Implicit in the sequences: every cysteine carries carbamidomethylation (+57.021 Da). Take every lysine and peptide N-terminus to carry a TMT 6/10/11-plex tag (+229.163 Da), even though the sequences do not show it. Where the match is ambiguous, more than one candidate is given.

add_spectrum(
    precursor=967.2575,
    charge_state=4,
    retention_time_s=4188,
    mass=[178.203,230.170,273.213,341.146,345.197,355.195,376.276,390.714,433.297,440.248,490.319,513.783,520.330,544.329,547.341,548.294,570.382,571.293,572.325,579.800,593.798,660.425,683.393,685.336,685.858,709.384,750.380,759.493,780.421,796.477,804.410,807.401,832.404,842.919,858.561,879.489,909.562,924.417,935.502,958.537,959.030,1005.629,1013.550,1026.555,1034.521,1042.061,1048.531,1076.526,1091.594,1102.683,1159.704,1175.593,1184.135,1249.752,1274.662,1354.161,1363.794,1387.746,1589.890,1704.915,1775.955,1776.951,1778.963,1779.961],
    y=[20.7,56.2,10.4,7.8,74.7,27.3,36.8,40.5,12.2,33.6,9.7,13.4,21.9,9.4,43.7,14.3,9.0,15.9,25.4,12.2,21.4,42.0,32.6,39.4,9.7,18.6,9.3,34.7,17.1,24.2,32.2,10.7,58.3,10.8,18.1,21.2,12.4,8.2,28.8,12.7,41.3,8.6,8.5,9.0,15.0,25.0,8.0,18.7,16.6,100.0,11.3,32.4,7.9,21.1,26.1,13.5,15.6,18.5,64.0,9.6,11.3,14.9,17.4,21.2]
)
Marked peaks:
- y1+, 376.276
- y2+, 433.297
- y3+, 520.330
- y4+, 683.393
- y5+, 796.477
- y6+, 909.562
- y8+, 1159.704
- y16++, 1013.550
- y17++, 1042.061
- y18++, 1091.594
- y20++, 1184.135
- b1+, 345.197
- b3+, 572.325
- b4+, 709.384
- b4++, 355.195
- b5+, 780.421
- b5++, 390.714
- b6+, 879.489
- b6++, 440.248
- b7+, 1026.555
- b7++, 513.783
- b8++, 593.798
- b10++, 685.858
- b11++, 750.380
- b12++, 807.401
- b13++, 842.919
- b23++, 1354.161
- a3+, 544.329
- whole tag, 230.170
Possible identities:
1. DNLHAVFCLAENAVGPNATRPDDIHLLYSGK, 0.99
PTMs: only the fixed ones
Chemical formula: C165[13C]8H271N45[15N]2O51S
Explained intensity: 42%
Bond coverage: 20 of 30
Source protein: Probable aminopeptidase NPEPL1 (Npepl1, Q6NSR8)
Protein positions: 304-334
Taxon: Mus musculus
Stretches of unproven order: N2-L3, L9-A10, P16-D23, I24-H25
Likely also present: DPENFPFVVLGNK/2 at m/z 967.54, with y2+ 490.319, y3+ 547.341, b3+ 571.293, y4+ 660.425, b4+ 685.336, y5+ 759.493, b5+ 832.404, y6+ 858.561, y7+ 1005.629, b7+ 1076.526, y8+ 1102.683, b8+ 1175.593, y9+ 1249.752, b9+ 1274.662, y10+ 1363.794, b10+ 1387.746, y12+ 1589.890

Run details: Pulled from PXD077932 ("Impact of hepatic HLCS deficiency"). The sample material stems from Mus musculus. Sample conditions: run type: fraction series; material: liver; genotype: Hlcs floxed; time: 24 h fasted; tmt mix: eGFP-injected control and iCre-injected Hlcs liver knockout; fraction: 10. Digestion was done with trypsin. Fragmentation: HCD; instrument: Orbitrap Fusion Lumos.